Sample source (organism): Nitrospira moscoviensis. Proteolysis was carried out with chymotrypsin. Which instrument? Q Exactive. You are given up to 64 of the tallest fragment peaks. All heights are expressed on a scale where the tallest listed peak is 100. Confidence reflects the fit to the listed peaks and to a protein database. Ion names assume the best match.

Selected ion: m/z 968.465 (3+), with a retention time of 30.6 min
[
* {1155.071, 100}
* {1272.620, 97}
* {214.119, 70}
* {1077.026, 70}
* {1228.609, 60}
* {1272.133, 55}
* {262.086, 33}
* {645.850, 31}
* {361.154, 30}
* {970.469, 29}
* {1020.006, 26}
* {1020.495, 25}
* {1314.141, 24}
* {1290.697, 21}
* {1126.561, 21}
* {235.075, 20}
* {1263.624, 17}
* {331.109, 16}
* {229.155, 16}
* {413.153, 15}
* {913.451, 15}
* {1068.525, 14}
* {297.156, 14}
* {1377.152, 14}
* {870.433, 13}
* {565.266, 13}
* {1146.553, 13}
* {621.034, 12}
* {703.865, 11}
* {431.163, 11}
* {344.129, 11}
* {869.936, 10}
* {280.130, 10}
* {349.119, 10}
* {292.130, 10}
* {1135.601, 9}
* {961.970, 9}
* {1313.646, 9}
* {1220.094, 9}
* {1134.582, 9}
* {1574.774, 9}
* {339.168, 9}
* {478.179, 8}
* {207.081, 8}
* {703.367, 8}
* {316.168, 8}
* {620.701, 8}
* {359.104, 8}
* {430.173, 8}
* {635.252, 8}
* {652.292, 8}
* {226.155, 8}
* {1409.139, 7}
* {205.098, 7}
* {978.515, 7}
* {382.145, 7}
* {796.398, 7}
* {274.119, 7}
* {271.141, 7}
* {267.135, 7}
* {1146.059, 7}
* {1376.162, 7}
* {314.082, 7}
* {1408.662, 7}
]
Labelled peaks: 267.135 (y2); 565.266 (y5); 652.292 (y6); 978.515 (y9); 1134.582 (y11); 1290.697 (y12); 645.850 (y12²⁺); 703.367 (y13²⁺); 796.398 (y15²⁺); 869.936 (y16²⁺); 913.451 (y17²⁺); 970.469 (y18²⁺); 1020.006 (y19²⁺); 1077.026 (y20²⁺); 1155.071 (y22²⁺); 1228.609 (y23²⁺); 1272.133 (y24²⁺); 214.119 (b2); 361.154 (b3); 1126.561 (b21²⁺); 1574.774 (y15-NH3); 961.970 (y18-NH3²⁺); 1068.525 (y20-NH3²⁺); 1146.059 (y22-H2O²⁺); 1146.553 (y22-NH3²⁺); 1220.094 (y23-NH3²⁺); 1263.624 (y24-NH3²⁺); 297.156 (b3-CH4SO); 344.129 (b3-NH3); 430.173 (b4-H2O); 431.163 (b4-NH3); 635.252 (b6-NH3); 205.098 (int. FG); 207.081 (int. M(+15.99)S-CO); 235.075 (int. M(+15.99)S); 262.086 (int. NM(+15.99)); 271.141 (int. GVN); 274.119 (int. SFG-H2O); 292.130 (int. SFG); 331.109 (int. NM(+15.99)S-H2O); 349.119 (int. NM(+15.99)S); 382.145 (int. M(+15.99)SF); 703.865 (y13²⁺+i); 870.433 (y16²⁺+i)
Assignment: VNM(+15.99)SFGVNVNSFGEDRGVGRISPSNTF
Estimated confidence: confident, 99%
Modifications: oxidation on M3
Molecular formula: C124H191N37O42S
Theoretical neutral mass: 2902.3668 Da
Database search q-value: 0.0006
Species: Nitrospira moscoviensis
Neutral mass: 2902.373 Da